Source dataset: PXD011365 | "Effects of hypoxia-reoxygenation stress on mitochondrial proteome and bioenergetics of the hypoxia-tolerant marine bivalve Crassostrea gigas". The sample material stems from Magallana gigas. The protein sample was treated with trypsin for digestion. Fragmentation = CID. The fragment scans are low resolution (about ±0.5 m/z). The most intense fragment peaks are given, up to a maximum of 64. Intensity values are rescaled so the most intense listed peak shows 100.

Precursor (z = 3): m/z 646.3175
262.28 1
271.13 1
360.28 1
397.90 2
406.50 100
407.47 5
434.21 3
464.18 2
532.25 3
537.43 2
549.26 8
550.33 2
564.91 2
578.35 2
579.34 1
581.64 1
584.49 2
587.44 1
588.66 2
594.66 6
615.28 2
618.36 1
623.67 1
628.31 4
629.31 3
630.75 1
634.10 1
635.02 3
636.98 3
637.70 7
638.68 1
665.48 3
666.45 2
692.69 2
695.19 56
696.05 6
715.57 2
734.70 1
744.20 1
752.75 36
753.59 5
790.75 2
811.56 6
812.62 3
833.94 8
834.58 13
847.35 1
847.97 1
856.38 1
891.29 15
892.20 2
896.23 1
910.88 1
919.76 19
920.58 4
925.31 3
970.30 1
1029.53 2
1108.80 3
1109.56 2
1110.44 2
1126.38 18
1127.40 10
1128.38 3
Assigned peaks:
y7 811.56
y7^2 406.50
y10^2 +SDD 564.91
y12^2 +PY 695.19
y13^2 +D 752.75
y14^2 +Y 833.94
y15^2 +N 891.29
y16^2 +G 919.76
b4 434.21
b5 +D 549.26
b10 1126.38
b5-NH3 532.25
b6-H2O 628.31
b5 isotope 550.33
y7 isotope 812.62
b10 isotope 1127.40
First choice: VGNYDPYSDDPRLGIQK
Confidence in the match: 99%
PTMs: none | Chemical formula: C85H129N23O29 | Share of listed intensity explained: 71% | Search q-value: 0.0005 | Measured neutral mass: 1935.931 Da